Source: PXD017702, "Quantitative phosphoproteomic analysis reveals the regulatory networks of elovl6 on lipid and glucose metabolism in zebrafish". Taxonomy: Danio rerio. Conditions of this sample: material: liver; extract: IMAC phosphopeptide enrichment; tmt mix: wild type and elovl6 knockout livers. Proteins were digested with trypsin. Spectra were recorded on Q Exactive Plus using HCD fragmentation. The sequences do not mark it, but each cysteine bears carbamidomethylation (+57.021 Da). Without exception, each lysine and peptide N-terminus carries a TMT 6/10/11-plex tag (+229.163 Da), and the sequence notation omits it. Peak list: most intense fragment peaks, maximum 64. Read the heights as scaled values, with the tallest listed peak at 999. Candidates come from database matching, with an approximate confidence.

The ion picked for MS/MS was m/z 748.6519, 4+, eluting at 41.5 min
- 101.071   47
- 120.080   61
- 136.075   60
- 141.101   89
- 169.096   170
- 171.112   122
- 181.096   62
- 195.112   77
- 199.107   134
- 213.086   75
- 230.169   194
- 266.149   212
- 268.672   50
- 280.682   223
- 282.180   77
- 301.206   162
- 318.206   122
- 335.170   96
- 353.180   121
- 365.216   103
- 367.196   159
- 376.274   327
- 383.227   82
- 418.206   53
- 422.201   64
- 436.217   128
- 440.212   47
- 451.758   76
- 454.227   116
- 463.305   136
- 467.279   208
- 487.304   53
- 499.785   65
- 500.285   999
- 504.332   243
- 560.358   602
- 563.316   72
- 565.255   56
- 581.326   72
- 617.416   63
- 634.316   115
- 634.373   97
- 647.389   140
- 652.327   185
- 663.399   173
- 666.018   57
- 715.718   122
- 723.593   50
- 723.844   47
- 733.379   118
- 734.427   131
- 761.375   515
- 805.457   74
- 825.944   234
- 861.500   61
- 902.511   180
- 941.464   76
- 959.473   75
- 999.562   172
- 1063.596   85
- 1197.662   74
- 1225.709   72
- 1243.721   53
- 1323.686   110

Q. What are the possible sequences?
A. APS(ph)PVPTPALTPPASTPTPPASSPSK
Probability: 0.99

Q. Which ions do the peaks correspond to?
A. 141.101: internal-PA-CO | 169.096: internal-PA | 171.112: internal-PT-CO | 181.096: internal-PT-H2O | 195.112: internal-PP | 199.107: internal-PT | 230.169: whole tag | 266.149: internal-PPA | 280.682: y3++ | 282.180: internal-PAL | 301.206: b1 | 353.180: internal-PPAS | 367.196: internal-PTPA | 376.274: y1 | 383.227: internal-TPAL | 440.212: internal-PPASS | 451.758: y7++ | 454.227: internal-PPAST | 463.305: y2 | 467.279: b3-H3PO4 | 500.285: y8++ | 560.358: y3 | 563.316: internal-PVPTPA | 565.255: b3 | 581.326: internal-PTPALT | 647.389: y4 | 663.399: b5-H3PO4 | 733.379: a5 | 734.427: y5 | 761.375: b5 | 805.457: y6 | 825.944: y15++ | 861.500: b7-H3PO4 | 902.511: y7 | 941.464: b7-H2O | 959.473: b7 | 999.562: y8 | 1197.662: y10 | 1243.721: b11-H3PO4 | 1323.686: b11-H2O

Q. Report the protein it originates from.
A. Capping protein, Arp2/3 and myosin-I linker protein 2 isoform X1 (carmil2, A0AC58HU45), residues 1243 to 1268.